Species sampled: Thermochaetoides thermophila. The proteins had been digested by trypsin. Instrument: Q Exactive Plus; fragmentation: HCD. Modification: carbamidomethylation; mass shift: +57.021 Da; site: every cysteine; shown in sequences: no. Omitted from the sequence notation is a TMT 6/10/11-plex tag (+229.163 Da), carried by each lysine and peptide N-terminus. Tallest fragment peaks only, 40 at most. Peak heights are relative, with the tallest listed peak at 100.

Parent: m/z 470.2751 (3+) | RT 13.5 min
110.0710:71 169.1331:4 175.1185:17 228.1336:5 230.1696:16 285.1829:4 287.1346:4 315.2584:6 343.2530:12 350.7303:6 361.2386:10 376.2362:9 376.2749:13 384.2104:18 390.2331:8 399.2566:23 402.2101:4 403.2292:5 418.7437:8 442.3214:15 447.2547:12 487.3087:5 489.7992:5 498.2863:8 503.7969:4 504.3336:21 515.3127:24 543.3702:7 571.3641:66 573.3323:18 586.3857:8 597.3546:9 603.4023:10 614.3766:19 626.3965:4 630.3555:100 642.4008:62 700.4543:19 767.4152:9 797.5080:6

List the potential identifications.
IVEAHGGLVER
Assignment confidence: 99%

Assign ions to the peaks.
175.1185 y(1) +R
403.2292 y(3) +VE
573.3323 y(5) +GL
630.3555 y(6) +G
767.4152 y(7) +H
384.2104 y(7)++
343.2530 b(1) +I
442.3214 b(2) +V
571.3641 b(3) +E
642.4008 b(4) +A
390.2331 b(5)++ +H
418.7437 b(6)++ +G
447.2547 b(7)++ +G
503.7969 b(8)++ +L
287.1346 y(2)-NH3
315.2584 a(1)
543.3702 a(3)
228.1336 internal-GGL
110.0710 H immonium
230.1696 cleaved tag

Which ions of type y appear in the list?
y1, y3, y5, y6 and y7.

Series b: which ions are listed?
b1, b2, b3, b4, b5, b6, b7 and b8.